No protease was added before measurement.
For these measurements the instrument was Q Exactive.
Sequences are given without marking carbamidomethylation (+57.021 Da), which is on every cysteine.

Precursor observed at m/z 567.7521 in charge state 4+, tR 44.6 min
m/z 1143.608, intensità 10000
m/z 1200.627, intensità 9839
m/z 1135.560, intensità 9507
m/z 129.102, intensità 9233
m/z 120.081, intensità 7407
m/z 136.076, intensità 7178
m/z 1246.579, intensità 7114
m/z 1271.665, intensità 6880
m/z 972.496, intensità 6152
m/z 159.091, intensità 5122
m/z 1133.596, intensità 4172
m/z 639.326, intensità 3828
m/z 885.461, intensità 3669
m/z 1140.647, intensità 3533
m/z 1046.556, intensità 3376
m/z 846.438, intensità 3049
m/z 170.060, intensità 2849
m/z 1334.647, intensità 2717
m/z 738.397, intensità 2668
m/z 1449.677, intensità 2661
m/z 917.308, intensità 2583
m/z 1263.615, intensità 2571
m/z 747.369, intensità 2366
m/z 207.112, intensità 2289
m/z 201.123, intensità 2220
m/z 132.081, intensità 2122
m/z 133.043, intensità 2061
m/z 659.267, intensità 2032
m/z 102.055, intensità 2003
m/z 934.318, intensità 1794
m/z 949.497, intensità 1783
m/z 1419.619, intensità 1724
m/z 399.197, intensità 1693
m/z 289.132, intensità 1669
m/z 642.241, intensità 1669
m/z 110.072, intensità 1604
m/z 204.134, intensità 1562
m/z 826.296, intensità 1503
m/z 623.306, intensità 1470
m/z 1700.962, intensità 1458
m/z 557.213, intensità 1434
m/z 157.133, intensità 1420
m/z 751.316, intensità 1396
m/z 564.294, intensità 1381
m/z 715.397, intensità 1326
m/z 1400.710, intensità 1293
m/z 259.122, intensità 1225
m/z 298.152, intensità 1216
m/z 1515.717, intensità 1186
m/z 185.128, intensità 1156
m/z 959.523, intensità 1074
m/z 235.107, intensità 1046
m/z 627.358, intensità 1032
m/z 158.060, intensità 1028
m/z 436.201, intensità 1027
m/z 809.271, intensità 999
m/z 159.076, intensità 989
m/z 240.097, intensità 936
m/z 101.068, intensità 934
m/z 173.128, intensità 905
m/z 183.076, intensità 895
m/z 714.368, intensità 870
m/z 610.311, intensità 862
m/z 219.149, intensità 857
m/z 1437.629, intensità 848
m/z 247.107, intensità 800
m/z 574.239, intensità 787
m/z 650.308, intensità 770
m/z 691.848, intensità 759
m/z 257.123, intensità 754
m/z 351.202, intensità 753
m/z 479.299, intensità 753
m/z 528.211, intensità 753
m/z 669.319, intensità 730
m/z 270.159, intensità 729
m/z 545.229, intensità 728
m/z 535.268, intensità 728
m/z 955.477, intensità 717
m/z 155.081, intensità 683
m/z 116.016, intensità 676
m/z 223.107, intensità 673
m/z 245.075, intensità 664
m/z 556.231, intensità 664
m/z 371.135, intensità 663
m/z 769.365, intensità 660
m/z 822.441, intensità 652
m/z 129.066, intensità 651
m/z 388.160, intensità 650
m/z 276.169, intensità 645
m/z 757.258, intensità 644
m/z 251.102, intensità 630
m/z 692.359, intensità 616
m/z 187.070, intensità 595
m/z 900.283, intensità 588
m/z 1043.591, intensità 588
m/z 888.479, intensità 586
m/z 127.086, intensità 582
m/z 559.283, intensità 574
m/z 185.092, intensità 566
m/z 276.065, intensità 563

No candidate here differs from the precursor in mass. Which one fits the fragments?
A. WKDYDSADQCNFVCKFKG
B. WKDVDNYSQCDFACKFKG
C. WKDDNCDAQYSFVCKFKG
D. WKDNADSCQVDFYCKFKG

Candidate C: WKDDNCDAQYSFVCKFKG. How many b and y ions match? 6 for A, 4 for B, 14 for C and 4 for D.

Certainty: 99%
Identified fragments:
120.081  imm. F
133.043  imm. C(cam)
136.076  imm. Y
159.091  imm. W
204.134  y2
298.152  b2-NH3
351.202  y3
436.201  int. CKF
479.299  y4
528.211  b4-NH3
535.268  int. FVCK
545.229  b4
559.283  y9-H2O++
564.294  int. CKFK
623.306  y10-H2O++
639.326  y5
642.241  b5-NH3
659.267  b5
738.397  y6
885.461  y7
917.308  b7-NH3
934.318  b7
955.477  y8-NH3
972.496  y8
1135.560  y9
1246.579  y10-NH3
1263.615  y10
1334.647  y11
1449.677  y12